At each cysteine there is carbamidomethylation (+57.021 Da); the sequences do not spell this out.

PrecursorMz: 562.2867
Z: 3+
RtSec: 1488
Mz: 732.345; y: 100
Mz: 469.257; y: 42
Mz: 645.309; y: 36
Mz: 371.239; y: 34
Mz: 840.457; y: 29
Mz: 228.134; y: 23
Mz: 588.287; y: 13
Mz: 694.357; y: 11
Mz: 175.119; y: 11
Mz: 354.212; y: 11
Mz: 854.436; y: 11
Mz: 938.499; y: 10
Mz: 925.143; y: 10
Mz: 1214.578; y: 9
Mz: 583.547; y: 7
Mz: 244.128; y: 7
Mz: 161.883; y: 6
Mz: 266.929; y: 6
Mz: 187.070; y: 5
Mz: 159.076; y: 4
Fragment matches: {"732.345": "y7", "645.309": "y6", "371.239": "y3", "228.134": "b2", "588.287": "y5", "175.119": "y1", "354.212": "y3-NH3", "854.436": "b9", "1214.578": "y13", "244.128": "internal DK", "159.076": "internal TG"}
Peptide: VQDKPATGGVSGGCPVR - 99%
Modified residues: only the fixed ones; Elemental formula: C69H117N23O24S; Precursor mass error: +1.2 ppm; Explained intensity: 67%; Cleavages seen: 8 of 16; From protein: Fibroleukin (FGL2, B5X3Z5); Residues: 36-52; Species: Salmo salar; Neutral mass: 1683.838 Da

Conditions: The sample is from Salmo salar. Conditions of this sample: material: blood plasma. Cleavage enzyme: trypsin. The peptides were measured on Q Exactive.